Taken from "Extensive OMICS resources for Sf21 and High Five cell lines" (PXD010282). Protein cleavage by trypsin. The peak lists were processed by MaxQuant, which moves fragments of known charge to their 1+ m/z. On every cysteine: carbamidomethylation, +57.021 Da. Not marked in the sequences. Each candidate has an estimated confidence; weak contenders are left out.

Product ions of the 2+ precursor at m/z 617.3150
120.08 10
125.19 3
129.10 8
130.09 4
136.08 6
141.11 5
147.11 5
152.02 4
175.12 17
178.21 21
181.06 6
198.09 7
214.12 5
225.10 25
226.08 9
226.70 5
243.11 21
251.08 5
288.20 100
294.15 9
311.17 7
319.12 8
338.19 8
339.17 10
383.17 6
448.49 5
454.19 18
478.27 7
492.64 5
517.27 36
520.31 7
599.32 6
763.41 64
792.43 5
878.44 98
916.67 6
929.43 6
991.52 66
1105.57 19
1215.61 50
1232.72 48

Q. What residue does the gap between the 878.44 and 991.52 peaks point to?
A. Difference 113.08, in line with leucine or isoleucine (L/I) (residue mass 113.08).

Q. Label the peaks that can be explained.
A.
175.12: y1 +R
288.20: y2 +I
517.27: y4 +ND
763.41: y6 +FV
878.44: y7 +D
991.52: y8 +I
1105.57: y9 +N
243.11: b2 +QN
599.32: y5-NH3
225.10: b2-H2O
226.08: b2-NH3
338.19: b3-H2O
339.17: b3-NH3
454.19: b4-NH3
214.12: VN internal
120.08: imm(F)

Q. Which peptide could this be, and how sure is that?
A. QNIDFVNDIR [99%]